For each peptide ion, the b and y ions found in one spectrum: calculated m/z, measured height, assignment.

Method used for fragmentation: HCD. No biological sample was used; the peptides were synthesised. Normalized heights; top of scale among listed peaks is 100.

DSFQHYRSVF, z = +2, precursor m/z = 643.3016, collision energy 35
(166.086;17) = y1;
(203.066;16) = b2;
(265.155;3) = y2;
(350.135;6) = b3;
(352.187;1) = y3;
(404.709;26) = y6++;
(467.712;27) = b7++;
(468.738;2) = y7++;
(478.193;3) = b4;
(508.288;30) = y4;
(511.228;15) = b8++;
(542.272;4) = y8++;
(560.762;3) = b9++;
(585.788;5) = y9++;
(671.351;81) = y5;
(778.315;3) = b6;
(808.410;100) = y6;
(934.417;3) = b7;
(936.469;34) = y7;
(1021.449;3) = b8;
(1083.537;9) = y8;
(1120.517;1) = b9;
(1170.569;1) = y9

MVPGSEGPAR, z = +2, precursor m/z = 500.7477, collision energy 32
(175.119;3) = y1;
(231.116;8) = b2;
(343.209;2) = y3;
(385.693;100) = y8++;
(400.230;14) = y4;
(435.227;1) = y9++;
(529.273;3) = y5;
(616.305;13) = y6;
(673.326;32) = y7;
(770.379;54) = y8

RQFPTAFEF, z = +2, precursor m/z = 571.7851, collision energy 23
(166.086;72) = y1;
(285.167;4) = b2;
(295.129;23) = y2;
(351.190;5) = b6++;
(424.724;27) = b7++;
(432.235;22) = b3;
(442.197;10) = y3;
(489.246;38) = b8++;
(513.234;2) = y4;
(529.288;2) = b4;
(630.336;15) = b5;
(701.373;85) = b6;
(711.335;13) = y6;
(848.441;100) = b7;
(858.403;2) = y7;
(977.484;91) = b8

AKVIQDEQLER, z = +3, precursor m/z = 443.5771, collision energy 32
(175.119;55) = y1;
(200.139;35) = b2;
(209.126;3) = y3++;
(270.679;3) = b5++;
(273.156;1) = y4++;
(299.208;27) = b3;
(304.162;56) = y2;
(328.192;4) = b6++;
(412.292;25) = b4;
(417.246;100) = y3;
(459.220;1) = y7++;
(540.350;7) = b5;
(545.304;72) = y4;
(629.344;1) = y10++;
(655.377;21) = b6;
(674.347;16) = y5;
(784.420;6) = b7;
(789.374;24) = y6;
(912.479;2) = b8;
(917.432;5) = y7;
(1030.516;1) = y8

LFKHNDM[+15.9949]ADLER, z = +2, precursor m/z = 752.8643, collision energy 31
(175.119;28) = y1;
(261.160;7) = b2;
(417.246;49) = y3;
(532.273;5) = y4;
(558.741;100) = y9++;
(603.310;7) = y5;
(622.788;78) = y10++;
(640.357;6) = b5;
(696.322;27) = y11++;
(750.345;25) = y6;
(755.383;18) = b6;
(865.372;21) = y7;
(979.415;72) = y8;
(1088.483;13) = b9;
(1116.474;71) = y9;
(1244.569;7) = y10

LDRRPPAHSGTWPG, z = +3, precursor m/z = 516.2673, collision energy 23
(173.092;46) = y2;
(271.164;1) = b4++;
(359.171;2) = y3;
(472.265;1) = b8++;
(515.781;1) = b9++;
(541.320;1) = b4;
(544.291;1) = b10++;
(594.815;11) = b11++;
(687.855;100) = b12++;
(736.381;1) = b13++

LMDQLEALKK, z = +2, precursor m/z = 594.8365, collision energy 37
(147.113;100) = y1;
(245.132;27) = b2;
(275.208;55) = y2;
(360.159;22) = b3;
(388.292;22) = y3;
(415.261;6) = y7++;
(459.329;40) = y4;
(472.774;8) = y8++;
(488.217;14) = b4;
(538.294;19) = y9++;
(588.372;41) = y5;
(701.456;34) = y6;
(829.514;26) = y7;
(944.541;94) = y8;
(1075.582;33) = y9

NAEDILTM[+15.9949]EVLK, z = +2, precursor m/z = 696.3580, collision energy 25
(147.113;13) = y1;
(186.087;55) = b2;
(260.197;12) = y2;
(315.130;29) = b3;
(359.265;4) = y3;
(425.241;2) = y7++;
(430.157;45) = b4;
(488.308;9) = y4;
(543.241;22) = b5;
(603.818;5) = y10++;
(635.343;18) = y5;
(639.336;9) = y11++;
(656.325;11) = b6;
(736.391;72) = y6;
(757.373;4) = b7;
(849.475;100) = y7;
(904.408;1) = b8;
(962.559;32) = y8;
(1033.451;2) = b9;
(1077.586;70) = y9;
(1132.519;6) = b10;
(1206.629;60) = y10;
(1245.603;5) = b11;
(1277.666;1) = y11

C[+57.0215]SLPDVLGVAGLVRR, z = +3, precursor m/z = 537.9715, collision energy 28
(175.119;2) = y1;
(248.070;10) = b2;
(361.154;8) = b3;
(414.264;2) = y8++;
(470.806;2) = y9++;
(520.340;6) = y10++;
(577.854;4) = y11++;
(626.380;100) = y12++;
(671.431;1) = y6;
(682.922;23) = y13++;
(726.438;10) = y14++;
(827.521;1) = y8

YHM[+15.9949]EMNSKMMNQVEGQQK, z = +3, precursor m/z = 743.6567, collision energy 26
(147.113;3) = y1;
(275.171;5) = y2;
(301.130;71) = b2;
(448.165;3) = b3;
(460.251;16) = y4;
(584.733;7) = b9++;
(589.294;21) = y5;
(596.776;2) = y10++;
(650.253;7) = b10++;
(688.362;20) = y6;
(704.340;3) = y12++;
(707.275;7) = b11++;
(761.361;2) = y13++;
(771.304;8) = b12++;
(816.421;10) = y7;
(820.838;9) = b13++;
(822.291;2) = b6;
(826.881;5) = y14++;
(885.359;10) = b14++;
(891.403;8) = y15++;
(909.323;6) = b7;
(930.464;16) = y8;
(964.920;100) = y16++;
(977.899;5) = b16++;
(1033.450;3) = y17++;
(1041.929;5) = b17++;
(1061.504;11) = y9;
(1192.545;7) = y10

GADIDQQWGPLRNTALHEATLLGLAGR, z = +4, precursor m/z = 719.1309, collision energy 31
(129.066;37) = b2;
(175.119;16) = y1;
(232.140;4) = y2;
(244.093;100) = b3;
(303.178;8) = y3;
(357.177;14) = b4;
(416.262;11) = y4;
(472.204;7) = b5;
(473.283;54) = y5;
(569.322;32) = y11++;
(586.367;33) = y6;
(625.315;10) = b17+++;
(625.864;5) = y12++;
(635.034;7) = y18+++;
(654.041;24) = y19+++;
(699.451;15) = y7;
(716.068;22) = y20+++;
(758.754;16) = y21+++;
(800.499;20) = y8;
(801.440;21) = y22+++;
(839.782;65) = y23+++;
(871.536;26) = y9;
(877.477;20) = y24+++;
(881.461;4) = b25+++;
(915.819;25) = y25+++;
(937.469;20) = b17++;
(952.047;4) = y18++;
(980.558;10) = y19++;
(1000.579;23) = y10;
(1073.598;5) = y20++;
(1137.627;10) = y21++;
(1137.637;10) = y11

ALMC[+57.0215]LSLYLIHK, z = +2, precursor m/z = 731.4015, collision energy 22
(147.113;9) = y1;
(185.128;19) = b2;
(284.172;22) = y2;
(316.169;8) = b3;
(397.256;13) = y3;
(476.200;10) = b4;
(510.340;11) = y4;
(573.821;18) = y9++;
(589.284;15) = b5;
(639.341;100) = y10++;
(673.403;19) = y5;
(676.316;6) = b6;
(695.883;14) = y11++;
(786.487;14) = y6;
(789.400;6) = b7;
(873.519;48) = y7;
(952.463;8) = b8;
(986.603;27) = y8;
(1065.547;7) = b9;
(1146.634;29) = y9;
(1178.631;7) = b10;
(1277.674;20) = y10;
(1315.690;11) = b11

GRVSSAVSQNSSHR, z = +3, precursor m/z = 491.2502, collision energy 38
(156.593;2) = y2++;
(175.119;22) = y1;
(214.130;2) = b2;
(243.625;3) = y4++;
(279.653;3) = b6++;
(312.178;9) = y2;
(372.704;3) = b8++;
(399.210;13) = y3;
(400.230;3) = b4;
(486.242;27) = y4;
(487.262;14) = b5;
(558.299;100) = b6;
(600.285;49) = y5;
(657.368;35) = b7;
(728.343;16) = y6;
(744.400;10) = b8;
(815.375;36) = y7;
(872.458;4) = b9;
(914.444;3) = y8